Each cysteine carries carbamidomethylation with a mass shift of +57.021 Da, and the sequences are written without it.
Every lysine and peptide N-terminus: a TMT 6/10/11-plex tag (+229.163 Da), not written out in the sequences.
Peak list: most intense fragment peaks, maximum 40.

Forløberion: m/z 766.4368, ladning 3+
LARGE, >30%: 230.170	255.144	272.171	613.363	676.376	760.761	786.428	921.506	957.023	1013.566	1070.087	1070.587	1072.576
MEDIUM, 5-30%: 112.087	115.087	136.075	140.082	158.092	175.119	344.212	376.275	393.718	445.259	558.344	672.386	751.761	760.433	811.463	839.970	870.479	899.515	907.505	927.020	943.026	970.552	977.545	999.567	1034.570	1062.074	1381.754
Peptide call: NTINNIAVRPGLEGYALPR
Confidence in the match: almost certain, 99%
Chemical formula: C99[13C]4H170N29[15N]O29 | Calculated mass: 2296.2855 Da | Share of listed intensity explained: 74% | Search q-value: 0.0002 | Protein: DNA replication licensing factor MCM5 (MCM5, Q5ZKL0) | Position in protein: 177-195 | Protein's organism: Gallus gallus | Precursor neutral mass: 2296.289 Da | Order taken from the database: V8-R9, P10-E13
Peaks accounted for:
imm. R-NH3	112.09
imm. Y	136.08
y1-NH3	158.09
y1	175.12
whole tag	230.17
y2-NH3	255.14
y2	272.17
b1	344.21
b2	445.26
b3	558.34
b9++	613.36
b4	672.39
y6	676.38
precursor-H2O+++	760.43
precursor-NH3+++	760.76
b5	786.43
b13++	811.46
b14++	839.97
y16++	870.48
b6	899.52
b15++	921.51
y17++	927.02
b16++	957.02
b7	970.55
y18++	977.55
b17++	1013.57
y10	1072.58
y13-NH3	1381.75

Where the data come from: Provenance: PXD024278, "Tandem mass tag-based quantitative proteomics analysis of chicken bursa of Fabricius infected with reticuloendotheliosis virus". Sample organism: Gallus gallus. Conditions of this sample: strain: specific-pathogen-free chicken; material: bursa of Fabricius; fraction: 5. Proteolytic enzyme: trypsin. Spectra were recorded on Q Exactive Plus using HCD fragmentation.